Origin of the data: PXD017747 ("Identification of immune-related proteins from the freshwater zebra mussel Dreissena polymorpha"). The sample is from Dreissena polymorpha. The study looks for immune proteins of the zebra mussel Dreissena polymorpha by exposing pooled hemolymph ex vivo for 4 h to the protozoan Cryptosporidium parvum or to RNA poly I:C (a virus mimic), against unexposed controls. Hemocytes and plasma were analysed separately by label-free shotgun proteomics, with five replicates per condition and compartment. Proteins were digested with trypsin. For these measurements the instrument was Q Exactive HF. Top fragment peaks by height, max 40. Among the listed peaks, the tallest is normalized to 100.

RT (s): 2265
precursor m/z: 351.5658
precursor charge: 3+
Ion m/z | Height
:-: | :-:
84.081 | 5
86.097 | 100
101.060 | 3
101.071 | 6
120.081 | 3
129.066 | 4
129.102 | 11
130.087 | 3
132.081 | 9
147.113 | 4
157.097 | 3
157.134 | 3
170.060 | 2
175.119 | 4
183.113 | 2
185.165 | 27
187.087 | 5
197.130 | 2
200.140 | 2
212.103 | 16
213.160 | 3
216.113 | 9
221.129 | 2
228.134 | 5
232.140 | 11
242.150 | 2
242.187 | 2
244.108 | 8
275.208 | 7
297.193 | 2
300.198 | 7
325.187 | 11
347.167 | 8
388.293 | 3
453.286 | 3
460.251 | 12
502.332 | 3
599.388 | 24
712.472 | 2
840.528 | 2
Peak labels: 84.081: imm(K-17), 86.097: imm(L/I), 101.071: int GA-28, 129.066: int GA, 129.102: y1-18, 130.087: y1-17, 147.113: y1, 157.097: int VG, 185.165: a2, 200.140: int NI-28, 212.103: int PN, 213.160: b2, 228.134: int NI, 242.150: int GAL, 242.187: a3, 275.208: y2, 300.198: y5^2+, 325.187: int LPN, 388.293: y3, 453.286: int PNIK, 502.332: y4, 599.388: y5, 712.472: y6, 840.528: y8
What it could be:
- LVGALPNIKK [secure, 99%]
Modifications: none | Chemical formula: C49H89N13O12 | Calculated mass: 1051.6754 Da | Error: +0.2 ppm | Matched intensity: 76% | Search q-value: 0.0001 | Protein match: Glutathione S-transferase (DPMN_004073, A0A9D4MPN1) | Location: 191-200 | Neutral mass: 1051.676 Da | Order not fixed by the main ion series: L1-V2, G3-A4